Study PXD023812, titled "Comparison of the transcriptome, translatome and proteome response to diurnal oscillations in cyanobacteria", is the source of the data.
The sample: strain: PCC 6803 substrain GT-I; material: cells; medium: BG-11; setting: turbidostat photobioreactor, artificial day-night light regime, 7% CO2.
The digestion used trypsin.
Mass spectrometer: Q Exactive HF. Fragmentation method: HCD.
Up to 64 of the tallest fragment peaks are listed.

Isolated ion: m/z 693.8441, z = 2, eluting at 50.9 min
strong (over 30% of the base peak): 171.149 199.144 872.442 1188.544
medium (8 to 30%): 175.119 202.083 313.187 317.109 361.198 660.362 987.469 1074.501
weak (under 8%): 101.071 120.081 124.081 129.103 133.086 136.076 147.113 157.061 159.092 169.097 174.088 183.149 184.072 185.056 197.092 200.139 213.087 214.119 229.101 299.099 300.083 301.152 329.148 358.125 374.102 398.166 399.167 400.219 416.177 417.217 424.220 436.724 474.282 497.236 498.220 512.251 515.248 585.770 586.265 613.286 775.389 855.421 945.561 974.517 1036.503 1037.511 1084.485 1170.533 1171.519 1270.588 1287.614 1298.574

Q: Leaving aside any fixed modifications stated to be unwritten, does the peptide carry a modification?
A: No, nothing to report.

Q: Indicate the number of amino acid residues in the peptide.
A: The peptide has 11 residues.

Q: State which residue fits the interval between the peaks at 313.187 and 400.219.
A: That is a gap of 87.032, so it matches serine (S) (residue mass 87.032).

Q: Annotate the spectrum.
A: 872.442 [y6], 171.149 [a2], 1188.544 [y9], 199.144 [b2], 660.362 [y4], 202.083 [int NS], 1074.501 [y8], 987.469 [y7], 317.109 [int NSD], 175.119 [y1], 313.187 [b3], 361.198 [y2], 436.724 [y6++], 1171.519 [y9-NH3], 474.282 [y3], 214.119 [int VN], 299.099 [int NSD-H2O], 515.248 [b5], 174.088 [int NS-CO], 184.072 [int NS-H2O], 775.389 [y5], 416.177 [int VNSD], 1287.614 [y10], 213.087 [int DP], 159.092 [imm W], 497.236 [b5-H2O], 1170.533 [y9-H2O], 855.421 [y6-NH3], 399.167 [int PDW], 301.152 [int VNS], 585.770 [y9-H2O++], 400.219 [b4], 512.251 [int PDWL], 498.220 [b5-NH3], 1270.588 [y10-NH3], 586.265 [y9-NH3++]

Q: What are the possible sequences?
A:
1. VVNSDPDWLWR (0.99)

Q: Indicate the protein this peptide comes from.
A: Tyrosine--tRNA ligase (tyrS, P73141), residues 2 to 12.

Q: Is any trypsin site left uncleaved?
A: No, none.

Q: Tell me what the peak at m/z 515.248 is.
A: The ion observed at m/z 515.248 is b5. It represents the first 5 residues (VVNSD), charge 1+.

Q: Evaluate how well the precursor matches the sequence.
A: The calculated m/z equals 693.8437; accordingly, the error equals +0.6 ppm.